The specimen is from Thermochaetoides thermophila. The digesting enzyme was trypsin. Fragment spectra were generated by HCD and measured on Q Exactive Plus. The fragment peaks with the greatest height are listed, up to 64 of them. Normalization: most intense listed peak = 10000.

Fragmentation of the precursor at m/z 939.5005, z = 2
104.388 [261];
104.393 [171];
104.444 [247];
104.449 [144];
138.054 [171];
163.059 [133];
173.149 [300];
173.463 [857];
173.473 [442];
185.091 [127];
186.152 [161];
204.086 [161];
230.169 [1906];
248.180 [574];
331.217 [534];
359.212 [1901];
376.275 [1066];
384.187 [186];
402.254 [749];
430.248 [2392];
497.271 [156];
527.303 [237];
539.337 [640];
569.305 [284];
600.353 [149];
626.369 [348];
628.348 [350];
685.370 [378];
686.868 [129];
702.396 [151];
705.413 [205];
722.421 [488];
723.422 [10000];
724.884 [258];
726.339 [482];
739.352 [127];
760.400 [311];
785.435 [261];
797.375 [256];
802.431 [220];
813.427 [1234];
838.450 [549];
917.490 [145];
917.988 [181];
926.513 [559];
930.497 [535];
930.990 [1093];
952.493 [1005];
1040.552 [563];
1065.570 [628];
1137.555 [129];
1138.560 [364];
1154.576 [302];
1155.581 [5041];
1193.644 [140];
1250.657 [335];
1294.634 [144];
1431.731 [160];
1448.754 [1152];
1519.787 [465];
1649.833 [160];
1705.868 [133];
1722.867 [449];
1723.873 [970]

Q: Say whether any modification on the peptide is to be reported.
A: Yes, the peptide has a TMT 6/10/11-plex tag on the N-terminus and a TMT 6/10/11-plex tag on K13.

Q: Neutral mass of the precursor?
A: 1876.986 Da, i.e. (m/z − 1.00728) × 2.

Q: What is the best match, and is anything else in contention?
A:
1) (+229.16)-EAPTGQINDPSYK(+229.16) (very high, 99%)

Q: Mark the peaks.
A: 376.275 y1+, 539.337 y2+, 626.369 y3+, 723.422 y4+, 838.450 y5+, 952.493 y6+, 1065.570 y7+, 1250.657 y9+, 1448.754 y11+, 724.884 y11++, 1519.787 y12+, 760.400 y12++, 359.212 b1+, 430.248 b2+, 527.303 b3+, 628.348 b4+, 685.370 b5+, 813.427 b6+, 926.513 b7+, 1040.552 b8+, 1155.581 b9+, 705.413 y4-H2O+, 1431.731 y11-NH3+, 1138.560 b9-NH3+, 331.217 a1+, 402.254 a2+, 600.353 a4+, 785.435 a6+, 930.497 parent-H2O++, 930.990 parent-NH3++, 185.091 internal PS, 384.187 internal PTGQ, 497.271 internal PTGQI, 230.169 tag ion

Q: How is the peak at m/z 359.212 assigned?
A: Peak at m/z 359.212, assigned b1+: the first residue (E), charge 1+.

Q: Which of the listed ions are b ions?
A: b1, b2, b3, b4, b5, b6, b7, b8 and b9.

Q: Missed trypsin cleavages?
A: There are none.